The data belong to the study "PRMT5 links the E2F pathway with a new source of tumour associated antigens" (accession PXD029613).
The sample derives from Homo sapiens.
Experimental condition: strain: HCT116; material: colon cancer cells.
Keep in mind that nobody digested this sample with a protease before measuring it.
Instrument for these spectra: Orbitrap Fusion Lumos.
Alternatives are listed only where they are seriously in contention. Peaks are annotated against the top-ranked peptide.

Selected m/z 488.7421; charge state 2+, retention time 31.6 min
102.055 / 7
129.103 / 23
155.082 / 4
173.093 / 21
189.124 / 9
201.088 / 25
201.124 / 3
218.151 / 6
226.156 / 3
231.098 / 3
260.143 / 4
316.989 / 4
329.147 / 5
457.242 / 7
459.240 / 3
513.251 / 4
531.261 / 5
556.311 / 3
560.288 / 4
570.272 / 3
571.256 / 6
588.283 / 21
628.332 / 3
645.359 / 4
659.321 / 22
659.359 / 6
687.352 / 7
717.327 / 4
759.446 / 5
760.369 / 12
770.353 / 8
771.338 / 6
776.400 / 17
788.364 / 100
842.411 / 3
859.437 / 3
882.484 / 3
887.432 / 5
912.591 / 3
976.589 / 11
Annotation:
189.12 → y2
645.36 → y6
776.40 → y7
201.09 → b2
531.26 → b5
659.32 → b6
788.36 → b7
887.43 → b8
628.33 → y6-NH3
513.25 → b5-H2O
770.35 → b7-H2O
771.34 → b7-NH3
173.09 → a2
760.37 → a7
859.44 → a8
260.14 → MK internal
329.15 → AQE internal
457.24 → KAQE internal
459.24 → MKAQ internal
102.06 → E immonium
Match: AEMKAQEVA
Confidence: firm
Alternative assignments: none found
Modifications: none
Formula: C40H69N11O15S
Monoisotopic mass: 975.4695 Da
Precursor error: +0.1 ppm
Bonds covered: 6 of 8
Protein: pre-rRNA 2'-O-ribose RNA methyltransferase FTSJ3 (FTSJ3, Q8IY81)
Measured neutral mass: 975.470 Da
Order not fixed by the main ion series: A1-E2, K4-A5